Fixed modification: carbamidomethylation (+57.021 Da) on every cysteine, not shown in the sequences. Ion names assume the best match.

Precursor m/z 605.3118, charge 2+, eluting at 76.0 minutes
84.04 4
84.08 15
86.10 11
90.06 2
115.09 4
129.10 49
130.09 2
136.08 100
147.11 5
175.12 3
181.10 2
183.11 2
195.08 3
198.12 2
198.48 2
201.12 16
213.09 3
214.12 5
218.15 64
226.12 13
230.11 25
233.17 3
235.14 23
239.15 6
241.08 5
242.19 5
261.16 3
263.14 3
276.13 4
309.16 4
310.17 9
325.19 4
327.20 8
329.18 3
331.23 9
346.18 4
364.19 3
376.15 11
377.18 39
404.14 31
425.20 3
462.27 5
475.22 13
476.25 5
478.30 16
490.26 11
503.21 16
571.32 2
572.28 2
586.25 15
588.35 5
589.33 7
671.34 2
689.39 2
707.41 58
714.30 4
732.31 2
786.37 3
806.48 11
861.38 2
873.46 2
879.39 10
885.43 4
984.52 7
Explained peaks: y1 +A (90.06) | y2 +K (218.15) | y3 +I (331.23) | y4 +F (478.30) | y6 +TQ (707.41) | y7 +V (806.48) | b2 +[Gln->pyro-Glu]-QE (241.08) | b3 +Y (404.14) | b4 +V (503.21) | b6 +TQ (732.31) | b7 +F (879.39) | y2-NH3 (201.12) | y5-NH3 (589.33) | y6-H2O (689.39) | b5-H2O (586.25) | b6-H2O (714.30) | b7-H2O (861.38) | a1 (84.04) | a2 (213.09) | a3 (376.15) | a4 (475.22) | int. TQ (230.11) | int. FI-CO (233.17) | int. YV-CO (235.14) | int. IK (242.19) | int. FI (261.16) | int. YV (263.14) | int. QF (276.13) | int. VTQ (329.18) | int. YVT-H2O (346.18) | int. YVT (364.19) | int. TQF (377.18) | int. VTQF (476.25) | int. TQFI (490.26) | imm K-NH3 (84.08) | imm L/I (86.10) | imm Y (136.08)
Plausible peptides:
1. [Gln->pyro-Glu]-QEYVTQFIKA [0.99]
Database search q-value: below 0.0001
Protein: Acireductone dioxygenase (ADI1, A0A8S8ZF69)
Protein's organism: Sordaria macrospora
Neutral mass: 1208.609 Da

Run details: Sample organism: Sordaria macrospora. Sample conditions: strain: R19027 (wild type); genotype: wild type; genome: PRJNA391581; material: mycelium; time: 7 days; medium: BMM liquid medium; method: trypsin digestion, pH 8. The digestion used trypsin.